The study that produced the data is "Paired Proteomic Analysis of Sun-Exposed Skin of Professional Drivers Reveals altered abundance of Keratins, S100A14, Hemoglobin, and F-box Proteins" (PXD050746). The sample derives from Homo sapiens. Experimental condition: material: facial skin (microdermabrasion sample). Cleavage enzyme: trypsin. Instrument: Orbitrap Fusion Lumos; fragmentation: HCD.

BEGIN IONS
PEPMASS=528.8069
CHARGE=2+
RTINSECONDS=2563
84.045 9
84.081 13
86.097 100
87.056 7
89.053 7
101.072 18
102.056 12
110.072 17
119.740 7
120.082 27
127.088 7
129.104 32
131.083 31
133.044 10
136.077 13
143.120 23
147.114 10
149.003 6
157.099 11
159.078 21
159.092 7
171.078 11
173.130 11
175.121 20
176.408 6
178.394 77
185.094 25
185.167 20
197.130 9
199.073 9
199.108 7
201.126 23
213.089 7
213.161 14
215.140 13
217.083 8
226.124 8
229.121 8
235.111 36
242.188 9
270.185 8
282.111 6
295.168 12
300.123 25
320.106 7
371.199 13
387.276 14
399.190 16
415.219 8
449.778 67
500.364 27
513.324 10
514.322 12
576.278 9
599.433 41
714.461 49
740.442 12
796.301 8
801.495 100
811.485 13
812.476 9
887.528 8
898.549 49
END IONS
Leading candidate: SAPSDVILVR, 99%
Chemical formula: C46H81N13O15
Calculated mass: 1055.5975 Da
Share of listed intensity explained: 50%
Bonds covered: 7 of 9
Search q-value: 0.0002
Protein match: Calcium homeostasis modulator protein 4 (CALHM4, Q5JW98)
Location: 165-174
Protein's organism: Homo sapiens
Neutral mass: 1055.599 Da
Peak assignments: 86.097 immonium L/I, 131.083 a2, 157.099 internal-PS-CO, 159.078 b2, 175.121 y1, 185.094 internal-PS, 185.167 internal-VI-CO, 213.161 internal-VI, 282.111 internal-PSD-H2O, 300.123 internal-PSD, 387.276 y3, 449.778 y8²⁺, 500.364 y4, 599.433 y5, 714.461 y6, 801.495 y7, 898.549 y8